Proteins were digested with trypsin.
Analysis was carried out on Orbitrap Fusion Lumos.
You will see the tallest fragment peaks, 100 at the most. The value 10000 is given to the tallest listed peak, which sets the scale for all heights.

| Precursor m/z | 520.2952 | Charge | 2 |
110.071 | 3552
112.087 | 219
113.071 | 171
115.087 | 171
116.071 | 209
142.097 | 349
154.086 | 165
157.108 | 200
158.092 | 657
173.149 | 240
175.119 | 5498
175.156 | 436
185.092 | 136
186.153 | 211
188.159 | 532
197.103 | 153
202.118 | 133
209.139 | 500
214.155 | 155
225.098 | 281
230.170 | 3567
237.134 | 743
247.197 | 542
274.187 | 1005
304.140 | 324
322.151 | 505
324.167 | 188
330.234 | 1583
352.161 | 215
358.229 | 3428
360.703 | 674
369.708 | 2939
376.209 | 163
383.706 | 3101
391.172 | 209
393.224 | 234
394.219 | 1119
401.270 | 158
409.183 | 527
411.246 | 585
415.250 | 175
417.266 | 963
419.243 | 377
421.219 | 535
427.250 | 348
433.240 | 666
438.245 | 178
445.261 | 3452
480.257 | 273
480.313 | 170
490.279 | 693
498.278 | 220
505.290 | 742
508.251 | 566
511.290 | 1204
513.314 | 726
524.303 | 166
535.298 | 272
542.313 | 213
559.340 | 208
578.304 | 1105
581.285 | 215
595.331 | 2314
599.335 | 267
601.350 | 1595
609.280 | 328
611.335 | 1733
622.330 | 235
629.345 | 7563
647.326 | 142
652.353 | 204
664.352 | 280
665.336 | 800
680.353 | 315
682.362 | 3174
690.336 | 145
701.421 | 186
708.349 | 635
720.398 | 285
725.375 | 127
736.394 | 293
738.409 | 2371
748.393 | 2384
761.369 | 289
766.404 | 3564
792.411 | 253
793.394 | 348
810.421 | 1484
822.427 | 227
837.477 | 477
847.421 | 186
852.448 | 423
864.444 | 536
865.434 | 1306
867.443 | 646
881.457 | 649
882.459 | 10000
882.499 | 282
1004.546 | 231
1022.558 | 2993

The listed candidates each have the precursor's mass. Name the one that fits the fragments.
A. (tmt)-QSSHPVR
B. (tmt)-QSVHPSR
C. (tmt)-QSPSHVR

Selected: C, (tmt)-QSPSHVR. Totals of matched b and y ions: 9 for A, 6 for B and 13 for C.

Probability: 99%
Assigned peaks:
629.345,b4
175.119,y1
230.170,tag ion
766.404,b5
110.071,Imm-H
445.261,b2
358.229,b1
682.362,y6
383.706,b5^2
748.393,b5-H2O
738.409,a5
595.331,y5
611.335,b4-H2O
601.350,a4
330.234,a1
511.290,p-H2O^2
394.219,y3-NH3
578.304,y5-NH3
274.187,y2
417.266,a2
665.336,y6-NH3
237.134,int(HV)
433.240,b6^2
158.092,y1-NH3
411.246,y3
421.219,int(PSHV)
409.183,int(SPSH)
322.151,int(PSH)
209.139,int(HV-CO)
427.250,b2-H2O
304.140,int(PSH-H2O)
225.098,int(SH)
664.352,y6-H2O
498.278,y4
112.087,Imm-R-NH3
542.313,b3
157.108,y1-H2O
324.167,int(SHV)
524.303,b3-H2O
197.103,int(SH-CO)
185.092,int(SP)